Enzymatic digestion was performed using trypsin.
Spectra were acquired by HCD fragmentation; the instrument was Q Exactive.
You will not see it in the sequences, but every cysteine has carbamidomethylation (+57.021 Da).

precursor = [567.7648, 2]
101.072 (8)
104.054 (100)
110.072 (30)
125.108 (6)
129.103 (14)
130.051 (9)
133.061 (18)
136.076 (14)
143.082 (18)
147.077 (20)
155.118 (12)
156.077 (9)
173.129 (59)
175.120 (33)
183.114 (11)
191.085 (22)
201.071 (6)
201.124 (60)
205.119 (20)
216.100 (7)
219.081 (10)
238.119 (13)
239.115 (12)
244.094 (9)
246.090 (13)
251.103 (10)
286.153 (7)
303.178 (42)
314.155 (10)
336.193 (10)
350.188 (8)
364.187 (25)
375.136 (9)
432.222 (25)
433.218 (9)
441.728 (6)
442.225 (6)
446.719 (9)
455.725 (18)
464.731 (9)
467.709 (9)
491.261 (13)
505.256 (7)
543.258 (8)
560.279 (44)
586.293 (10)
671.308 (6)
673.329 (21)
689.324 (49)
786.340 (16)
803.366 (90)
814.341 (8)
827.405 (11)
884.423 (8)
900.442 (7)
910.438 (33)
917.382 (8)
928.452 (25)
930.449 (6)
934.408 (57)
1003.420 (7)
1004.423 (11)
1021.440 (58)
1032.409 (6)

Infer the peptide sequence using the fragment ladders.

Precursor: m/z 567.7648; charge: 2+; neutral mass: 1133.515 Da.

We read the y series from the C-terminus, starting from water plus a proton (19.018):
y1 175.120: +156.102 = R
y2 303.178: +128.058 = Q
y3 432.222: +129.044 = E
y4 560.279: +128.057 = Q
y5 689.324: +129.045 = E
y6 803.366: +114.042 = N
y7 934.408: +131.042 = M
y8 1021.440: +87.032 = S
Step from the final y ion to the whole peptide (MH+): 113.08 = L/I

The spectrum matches LSMNEQEQR, whose calculated mass is 1133.514 Da. Caveat: nothing in these steps tells L from I.

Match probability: 99%
Peak assignments: 101.072 (Imm-Q), 104.054 (Imm-M), 173.129 (a2), 175.120 (y1), 183.114 (b2-H2O), 191.085 (internal SM-CO), 201.071 (internal SM-H2O), 201.124 (b2), 216.100 (internal NE-CO), 219.081 (internal SM), 244.094 (internal NE), 246.090 (internal MN), 286.153 (y2-NH3), 303.178 (y2), 314.155 (b3-H2O), 375.136 (internal MNE), 432.222 (y3), 467.709 (y7++), 543.258 (y4-NH3), 560.279 (y4), 671.308 (y5-H2O), 689.324 (y5), 786.340 (y6-NH3), 803.366 (y6), 814.341 (b7-H2O), 917.382 (y7-NH3), 934.408 (y7), 1003.420 (y8-H2O), 1004.423 (y8-NH3), 1021.440 (y8)